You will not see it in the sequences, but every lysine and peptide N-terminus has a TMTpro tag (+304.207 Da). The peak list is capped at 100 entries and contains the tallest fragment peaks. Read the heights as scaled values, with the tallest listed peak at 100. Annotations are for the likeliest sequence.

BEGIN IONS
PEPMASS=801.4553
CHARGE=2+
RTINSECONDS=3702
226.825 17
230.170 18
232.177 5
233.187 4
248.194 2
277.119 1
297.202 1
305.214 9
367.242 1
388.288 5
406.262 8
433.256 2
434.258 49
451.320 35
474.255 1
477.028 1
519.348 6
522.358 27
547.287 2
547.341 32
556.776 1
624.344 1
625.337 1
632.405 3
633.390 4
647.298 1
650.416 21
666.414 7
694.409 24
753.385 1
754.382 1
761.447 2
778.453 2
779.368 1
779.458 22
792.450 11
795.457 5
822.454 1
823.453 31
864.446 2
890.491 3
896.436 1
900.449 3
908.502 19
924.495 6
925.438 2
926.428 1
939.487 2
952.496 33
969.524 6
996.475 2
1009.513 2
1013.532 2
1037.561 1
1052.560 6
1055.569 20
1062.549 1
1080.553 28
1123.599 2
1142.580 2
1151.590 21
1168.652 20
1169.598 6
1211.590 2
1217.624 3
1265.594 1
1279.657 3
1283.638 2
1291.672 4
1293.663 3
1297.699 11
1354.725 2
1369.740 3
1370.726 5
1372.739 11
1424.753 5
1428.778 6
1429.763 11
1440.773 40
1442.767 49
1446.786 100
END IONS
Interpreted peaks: y1 +K (451.320) | y2 +A (522.358) | y3 +Q (650.416) | y4 +E (779.458) | y5 +E (908.502) | y6 +F (1055.569) | y7 +L (1168.652) | b1 +E (434.258) | b2 +L (547.341) | b3 +F (694.409) | b4 +E (823.453) | b5 +E (952.496) | b6 +Q (1080.553) | b7 +A (1151.590) | y3-H2O (632.405) | y3-NH3 (633.390) | y4-H2O (761.447) | y5-H2O (890.491) | y6-H2O (1037.561) | b6-H2O (1062.549) | a1 (406.262) | a2 (519.348) | a3 (666.414) | a4 (795.457) | a5 (924.495) | a6 (1052.560) | a7 (1123.599) | prec-H2O^2 (792.450) | internal-FE (277.119) | whole tag (305.214)
Peptide call: ELFEEQAK (99%)
PTMs: only the fixed ones
Molecular formula: C60[13C]14H118N12[15N]4O22
Theoretical neutral mass: 1600.8958 Da
Matched intensity: 56%
Bonds covered: 7 of 7
Residues whose order the peaks leave open: none

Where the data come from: Enzyme: trypsin. Run on Orbitrap Fusion Lumos.